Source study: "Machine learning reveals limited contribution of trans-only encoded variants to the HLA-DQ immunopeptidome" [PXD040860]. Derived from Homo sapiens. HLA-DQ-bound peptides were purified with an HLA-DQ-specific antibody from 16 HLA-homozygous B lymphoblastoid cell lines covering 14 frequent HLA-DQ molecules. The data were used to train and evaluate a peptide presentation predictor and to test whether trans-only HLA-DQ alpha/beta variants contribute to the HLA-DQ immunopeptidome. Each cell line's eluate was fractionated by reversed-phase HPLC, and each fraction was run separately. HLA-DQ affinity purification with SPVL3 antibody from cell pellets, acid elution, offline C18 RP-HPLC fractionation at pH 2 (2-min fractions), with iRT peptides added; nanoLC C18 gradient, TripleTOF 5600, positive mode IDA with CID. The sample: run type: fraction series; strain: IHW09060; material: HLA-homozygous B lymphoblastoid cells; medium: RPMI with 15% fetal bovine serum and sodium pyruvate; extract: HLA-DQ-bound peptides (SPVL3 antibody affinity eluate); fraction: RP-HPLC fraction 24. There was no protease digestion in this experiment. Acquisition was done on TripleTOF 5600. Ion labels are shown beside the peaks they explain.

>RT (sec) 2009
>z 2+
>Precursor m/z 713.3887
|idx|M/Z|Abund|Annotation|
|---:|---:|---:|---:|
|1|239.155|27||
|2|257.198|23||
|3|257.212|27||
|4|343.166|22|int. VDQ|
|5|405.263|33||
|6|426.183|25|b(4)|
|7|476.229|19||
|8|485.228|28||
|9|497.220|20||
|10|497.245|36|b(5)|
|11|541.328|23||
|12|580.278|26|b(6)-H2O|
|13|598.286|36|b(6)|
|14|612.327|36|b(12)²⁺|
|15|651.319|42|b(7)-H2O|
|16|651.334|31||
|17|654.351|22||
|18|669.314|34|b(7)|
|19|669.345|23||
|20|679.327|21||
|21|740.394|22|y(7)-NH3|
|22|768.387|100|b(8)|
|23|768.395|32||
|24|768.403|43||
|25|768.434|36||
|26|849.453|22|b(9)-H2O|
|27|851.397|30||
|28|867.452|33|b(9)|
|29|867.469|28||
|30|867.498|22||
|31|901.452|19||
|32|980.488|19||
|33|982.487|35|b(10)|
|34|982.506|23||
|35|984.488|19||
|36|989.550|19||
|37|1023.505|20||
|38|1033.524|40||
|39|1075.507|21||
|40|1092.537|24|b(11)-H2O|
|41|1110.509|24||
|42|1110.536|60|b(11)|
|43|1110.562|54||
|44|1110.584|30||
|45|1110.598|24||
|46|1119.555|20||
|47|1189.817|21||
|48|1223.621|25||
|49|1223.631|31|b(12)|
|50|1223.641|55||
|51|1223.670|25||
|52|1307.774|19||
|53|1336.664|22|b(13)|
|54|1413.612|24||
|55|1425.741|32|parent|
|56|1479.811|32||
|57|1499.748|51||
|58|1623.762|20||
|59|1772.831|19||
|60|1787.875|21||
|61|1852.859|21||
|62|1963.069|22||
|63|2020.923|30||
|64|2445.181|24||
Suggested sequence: (-17.03)-QGKEATAVVDQILA
Confidence: almost certain, 99%
Other contenders: none close
Modified residues: cyclisation to pyroglutamate on the N-terminus | Theoretical neutral mass: 1424.7511 Da | Error: +8.2 ppm | Bond coverage: 10 of 13 | From protein: StAR-related lipid transfer protein 3 (STARD3, Q14849) | Position in protein: 241-254 | Species: Homo sapiens | Neutral mass: 1424.763 Da | Stretches of unproven order: Q1-E4